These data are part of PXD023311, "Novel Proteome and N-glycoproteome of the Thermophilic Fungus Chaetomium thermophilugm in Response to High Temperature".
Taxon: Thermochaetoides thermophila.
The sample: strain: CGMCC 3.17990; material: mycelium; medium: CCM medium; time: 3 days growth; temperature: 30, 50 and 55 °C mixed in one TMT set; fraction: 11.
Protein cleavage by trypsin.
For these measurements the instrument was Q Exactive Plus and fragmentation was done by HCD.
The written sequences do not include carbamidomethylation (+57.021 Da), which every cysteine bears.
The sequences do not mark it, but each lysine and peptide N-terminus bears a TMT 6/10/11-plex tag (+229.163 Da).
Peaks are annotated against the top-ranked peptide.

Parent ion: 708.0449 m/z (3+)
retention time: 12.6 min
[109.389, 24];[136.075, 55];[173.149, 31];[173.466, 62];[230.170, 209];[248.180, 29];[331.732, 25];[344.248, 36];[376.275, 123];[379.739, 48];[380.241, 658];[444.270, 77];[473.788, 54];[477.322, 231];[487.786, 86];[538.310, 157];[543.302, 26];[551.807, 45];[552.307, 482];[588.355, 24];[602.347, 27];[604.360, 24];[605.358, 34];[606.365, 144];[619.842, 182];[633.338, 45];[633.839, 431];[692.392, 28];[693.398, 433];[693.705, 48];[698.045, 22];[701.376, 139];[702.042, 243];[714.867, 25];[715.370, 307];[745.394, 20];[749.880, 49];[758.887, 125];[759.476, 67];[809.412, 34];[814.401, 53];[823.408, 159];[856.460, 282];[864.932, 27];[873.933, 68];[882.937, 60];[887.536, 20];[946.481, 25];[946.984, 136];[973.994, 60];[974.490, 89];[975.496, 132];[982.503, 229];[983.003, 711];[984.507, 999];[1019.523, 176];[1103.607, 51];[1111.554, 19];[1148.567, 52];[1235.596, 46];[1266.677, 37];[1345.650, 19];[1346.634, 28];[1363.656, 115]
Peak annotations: Imm-Y at 136.075 | whole tag at 230.170 | y1 at 376.275 | b3²⁺ at 380.241 | b4²⁺ at 444.270 | y2 at 477.322 | b5²⁺ at 487.786 | b6-H2O²⁺ at 543.302 | b6²⁺ at 552.307 | y3-H2O at 588.355 | y3 at 606.365 | b7²⁺ at 633.839 | y4 at 693.398 | p-H2O³⁺ at 702.042 | b8²⁺ at 715.370 | b9-H2O²⁺ at 749.880 | b9²⁺ at 758.887 | b3 at 759.476 | b10-H2O²⁺ at 814.401 | b10²⁺ at 823.408 | y5 at 856.460 | b11-H2O²⁺ at 864.932 | b11²⁺ at 873.933 | b4 at 887.536 | y6 at 1019.523 | b6 at 1103.607 | y7 at 1148.567 | y8 at 1235.596 | b7 at 1266.677 | y9-H2O at 1345.650 | y9-NH3 at 1346.634 | y9 at 1363.656
Best match: GKDQSEYYSETK
How sure: almost certain
Elemental formula: C85[13C]12H151N18[15N]3O31; Theoretical neutral mass: 2121.1198 Da; Share of listed intensity explained: 58%; Cleavages seen: 9 of 11; Protein: Sterol-4-alpha-carboxylate 3-dehydrogenase ERG26, decarboxylating (CTHT_0009530, G0S0C5); Location: 150-161; Protein's organism: Chaetomium thermophilum; Observed mass: 2121.113 Da; Order not fixed by the main ion series: G1-D3